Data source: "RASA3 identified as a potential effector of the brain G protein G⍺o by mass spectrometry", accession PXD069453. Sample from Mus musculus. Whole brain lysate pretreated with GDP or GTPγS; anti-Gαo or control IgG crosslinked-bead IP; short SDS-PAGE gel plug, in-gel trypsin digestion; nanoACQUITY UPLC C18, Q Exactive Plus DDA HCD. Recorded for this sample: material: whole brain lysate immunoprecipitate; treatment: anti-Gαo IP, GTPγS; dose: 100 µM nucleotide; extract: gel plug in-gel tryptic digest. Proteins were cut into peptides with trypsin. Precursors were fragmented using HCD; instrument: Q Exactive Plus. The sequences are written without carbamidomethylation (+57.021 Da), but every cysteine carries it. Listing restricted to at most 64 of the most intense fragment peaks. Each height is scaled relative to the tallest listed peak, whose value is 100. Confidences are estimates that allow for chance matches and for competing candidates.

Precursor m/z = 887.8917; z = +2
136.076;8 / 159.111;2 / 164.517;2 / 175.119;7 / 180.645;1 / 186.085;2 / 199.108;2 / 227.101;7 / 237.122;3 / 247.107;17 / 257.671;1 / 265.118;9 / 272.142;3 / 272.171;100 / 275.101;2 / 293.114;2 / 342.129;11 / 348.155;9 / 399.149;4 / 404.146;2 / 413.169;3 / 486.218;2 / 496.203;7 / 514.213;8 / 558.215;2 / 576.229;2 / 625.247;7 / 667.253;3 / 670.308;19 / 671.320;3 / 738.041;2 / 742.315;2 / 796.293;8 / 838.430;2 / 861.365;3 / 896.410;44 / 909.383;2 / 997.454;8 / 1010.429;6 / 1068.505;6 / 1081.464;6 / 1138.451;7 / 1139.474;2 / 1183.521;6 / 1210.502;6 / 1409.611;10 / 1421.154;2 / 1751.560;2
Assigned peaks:
175.12 y1 +R
272.17 y2 +P
670.31 y6
896.41 y8 +PE
997.45 y9 +T
1183.52 y11 +DA
1409.61 y13 +PE
265.12 b2 +YT
247.11 b2-H2O
348.16 b3-H2O
861.37 b8-H2O
237.12 a2
199.11 TP internal
227.10 PE internal
342.13 PED internal
399.15 PGED internal
413.17 PEDA internal
496.20 PGEDP internal
514.21 PEDAT internal
625.25 PEPGED internal
136.08 imm(Y)
Call: YTTPEDATPEPGEDPR (99%)
Elemental formula: C75H111N19O31; Theoretical neutral mass: 1773.7693 Da; Share of listed intensity explained: 78%; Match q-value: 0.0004; Organism: Mus musculus